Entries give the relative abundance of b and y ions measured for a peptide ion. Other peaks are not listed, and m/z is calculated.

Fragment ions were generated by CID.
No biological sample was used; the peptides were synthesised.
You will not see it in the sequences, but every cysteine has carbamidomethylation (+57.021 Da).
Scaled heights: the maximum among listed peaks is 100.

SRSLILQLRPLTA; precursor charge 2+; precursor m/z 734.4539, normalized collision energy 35
244.140[8] (b2)
304.187[2] (y3)
331.172[6] (b3)
399.745[6] (y7(2+))
401.239[14] (y4)
444.257[6] (b4)
456.287[2] (y8(2+))
512.829[4] (y9(2+))
534.338[91] (b9(2+))
557.341[43] (y5)
569.371[1] (y10(2+))
582.864[4] (b10(2+))
612.887[2] (y11(2+))
639.406[13] (b11(2+))
670.425[51] (y6)
689.930[47] (b12(2+))
690.938[38] (y12(2+))
798.483[65] (y7)
911.567[100] (y8)
1024.651[34] (y9)
1067.668[8] (b9)
1137.735[20] (y10)
1224.767[63] (y11)

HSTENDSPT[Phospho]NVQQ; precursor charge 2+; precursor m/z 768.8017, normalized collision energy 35
225.098[1] (b2)
275.135[30] (y2)
326.146[2] (b3)
342.633[1] (b6(2+))
374.203[9] (y3)
455.188[9] (b4)
488.246[3] (y4)
525.182[1] (b9(2+))
569.231[12] (b5)
582.204[6] (b10(2+))
631.738[38] (b11(2+))
669.260[14] (y5)
684.258[36] (b6)
695.767[24] (b12(2+))
771.290[6] (b7)
853.345[19] (y7)
868.343[3] (b8)
968.372[6] (y8)
1049.357[3] (b9)
1082.415[8] (y9)
1163.400[18] (b10)
1211.458[2] (y10)
1262.469[100] (b11)
1390.527[60] (b12)

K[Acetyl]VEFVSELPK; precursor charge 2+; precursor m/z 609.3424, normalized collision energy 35
244.166[12] (y2)
270.181[22] (b2)
357.250[6] (y3)
399.224[16] (b3)
486.292[4] (y4)
487.763[3] (b8(2+))
524.290[2] (y9(2+))
536.290[2] (b9(2+))
546.292[11] (b4)
573.324[30] (y5)
645.361[10] (b5)
672.393[15] (y6)
732.393[2] (b6)
819.461[32] (y7)
861.435[4] (b7)
948.504[100] (y8)
974.519[14] (b8)
1047.572[3] (y9)
1071.572[3] (b9)

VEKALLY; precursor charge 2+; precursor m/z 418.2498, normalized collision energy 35
182.081[60] (y1)
214.629[2] (b4(2+))
229.118[27] (b2)
295.165[18] (y2)
327.713[9] (b6(2+))
357.213[2] (b3)
408.249[2] (y3)
428.250[2] (b4)
479.286[3] (y4)
541.334[16] (b5)
607.381[70] (y5)
654.419[100] (b6)
736.424[19] (y6)

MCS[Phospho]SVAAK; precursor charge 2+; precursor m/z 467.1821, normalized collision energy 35
147.113[12] (y1)
218.150[22] (y2)
238.147[1] (y5(2+))
289.187[42] (y3)
292.078[44] (b2)
321.647[1] (y6(2+))
388.255[19] (y4)
401.662[66] (y7(2+))
459.077[71] (b3)
475.287[23] (y5)
546.109[2] (b4)
642.286[100] (y6)
645.177[6] (b5)
716.214[9] (b6)
787.251[9] (b7)
802.316[63] (y7)

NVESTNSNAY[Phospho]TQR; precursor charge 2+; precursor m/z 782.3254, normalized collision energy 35
303.178[6] (y2)
343.161[31] (b3)
404.225[54] (y3)
430.193[12] (b4)
517.209[2] (y8(2+))
531.241[4] (b5)
567.732[3] (y9(2+))
611.248[7] (y10(2+))
645.284[12] (b6)
647.255[61] (y4)
675.770[100] (y11(2+))
718.292[38] (y5)
725.304[18] (y12(2+))
732.316[15] (b7)
832.335[45] (y6)
846.359[9] (b8)
917.396[22] (b9)
919.367[73] (y7)
1033.410[50] (y8)
1134.458[36] (y9)
1160.426[30] (b10)
1221.490[84] (y10)
1261.473[4] (b11)
1350.532[20] (y11)
1389.532[6] (b12)

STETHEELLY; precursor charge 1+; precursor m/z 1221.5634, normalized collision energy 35
556.236[4] (b5)
685.279[10] (b6)
803.393[3] (y6)
814.321[22] (b7)
904.441[3] (y7)
927.405[60] (b8)
1040.490[100] (b9)